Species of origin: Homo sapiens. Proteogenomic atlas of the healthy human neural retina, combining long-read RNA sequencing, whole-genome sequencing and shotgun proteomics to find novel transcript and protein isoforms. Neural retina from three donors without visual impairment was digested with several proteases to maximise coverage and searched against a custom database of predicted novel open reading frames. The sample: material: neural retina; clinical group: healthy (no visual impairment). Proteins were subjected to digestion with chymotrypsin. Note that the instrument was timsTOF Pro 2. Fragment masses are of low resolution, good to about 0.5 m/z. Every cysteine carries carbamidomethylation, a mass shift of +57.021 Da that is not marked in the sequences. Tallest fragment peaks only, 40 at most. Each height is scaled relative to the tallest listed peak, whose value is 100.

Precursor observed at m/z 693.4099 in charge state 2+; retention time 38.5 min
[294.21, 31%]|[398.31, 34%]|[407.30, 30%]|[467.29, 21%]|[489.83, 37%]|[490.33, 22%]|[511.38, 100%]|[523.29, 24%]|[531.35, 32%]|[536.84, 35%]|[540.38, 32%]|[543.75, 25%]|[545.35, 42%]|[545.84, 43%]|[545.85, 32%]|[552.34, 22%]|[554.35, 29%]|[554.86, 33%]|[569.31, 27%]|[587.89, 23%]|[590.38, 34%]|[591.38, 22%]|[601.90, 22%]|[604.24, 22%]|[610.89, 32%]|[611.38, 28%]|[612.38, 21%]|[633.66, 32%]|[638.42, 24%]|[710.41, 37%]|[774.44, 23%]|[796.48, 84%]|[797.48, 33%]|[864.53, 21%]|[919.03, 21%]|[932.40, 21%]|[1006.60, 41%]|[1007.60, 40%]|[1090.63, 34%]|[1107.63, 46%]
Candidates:
- GKLVINGNPITIF | 99%
Formula: C65H108N16O17
Error: -1.9 ppm
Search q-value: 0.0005
From protein: Glyceraldehyde-3-phosphate dehydrogenase (GAPDH, P04406)
Observed mass: 1384.805 Da
Cleavage: one end was not made by the enzyme
Order not shown by the fragments: G1-V4, N6-N8, P9-I10
Fragment ions:
[294.21, 31%] = n/a|[398.31, 34%] = b4+|[407.30, 30%] = n/a|[467.29, 21%] = n/a|[489.83, 37%] = n/a|[490.33, 22%] = n/a|[511.38, 100%] = b5+|[523.29, 24%] = n/a|[531.35, 32%] = n/a|[536.84, 35%] = n/a|[540.38, 32%] = n/a|[543.75, 25%] = n/a|[545.35, 42%] = n/a|[545.84, 43%] = n/a|[545.85, 32%] = n/a|[552.34, 22%] = n/a|[554.35, 29%] = b11++|[554.86, 33%] = n/a|[569.31, 27%] = n/a|[587.89, 23%] = n/a|[590.38, 34%] = y5+|[591.38, 22%] = n/a|[601.90, 22%] = n/a|[604.24, 22%] = n/a|[610.89, 32%] = b12++|[611.38, 28%] = n/a|[612.38, 21%] = n/a|[633.66, 32%] = n/a|[638.42, 24%] = n/a|[710.41, 37%] = n/a|[774.44, 23%] = n/a|[796.48, 84%] = b8+|[797.48, 33%] = b8+ M+1|[864.53, 21%] = n/a|[919.03, 21%] = n/a|[932.40, 21%] = n/a|[1006.60, 41%] = b10+|[1007.60, 40%] = n/a|[1090.63, 34%] = b11-NH3+|[1107.63, 46%] = b11+